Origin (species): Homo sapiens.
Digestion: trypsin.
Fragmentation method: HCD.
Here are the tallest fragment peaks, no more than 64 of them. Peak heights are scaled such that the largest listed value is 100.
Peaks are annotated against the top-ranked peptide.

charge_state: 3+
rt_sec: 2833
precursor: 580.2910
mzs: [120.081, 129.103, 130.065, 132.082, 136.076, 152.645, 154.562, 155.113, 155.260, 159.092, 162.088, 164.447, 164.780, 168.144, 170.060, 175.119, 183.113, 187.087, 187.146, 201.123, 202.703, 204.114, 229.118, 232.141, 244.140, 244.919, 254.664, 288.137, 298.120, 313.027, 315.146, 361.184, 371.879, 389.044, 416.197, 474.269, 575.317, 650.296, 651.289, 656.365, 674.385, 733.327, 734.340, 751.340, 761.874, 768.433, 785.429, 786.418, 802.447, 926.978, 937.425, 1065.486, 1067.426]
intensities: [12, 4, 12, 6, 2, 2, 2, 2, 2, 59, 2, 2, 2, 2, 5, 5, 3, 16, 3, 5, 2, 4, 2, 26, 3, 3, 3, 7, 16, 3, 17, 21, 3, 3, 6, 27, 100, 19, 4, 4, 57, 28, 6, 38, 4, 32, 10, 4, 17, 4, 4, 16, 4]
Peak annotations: 575.317 (y5), 159.092 (W immonium), 674.385 (y6), 751.340 (b7), 733.327 (b7-H2O), 474.269 (y4), 232.141 (y2), 361.184 (y3), 650.296 (b6), 802.447 (y7), 315.146 (internal-WQ), 1065.486 (b9), 120.081 (F immonium), 288.137 (internal-TW), 416.197 (internal-TWQ), 201.123 (internal-VT), 175.119 (y1), 937.425 (b8), 183.113 (internal-VT-H2O), 244.140 (b2)
Candidates, best first: {"SRGDSFTWQVTLEGR": "secure"}
Theoretical neutral mass: 1737.8434 Da; Taxon: Homo sapiens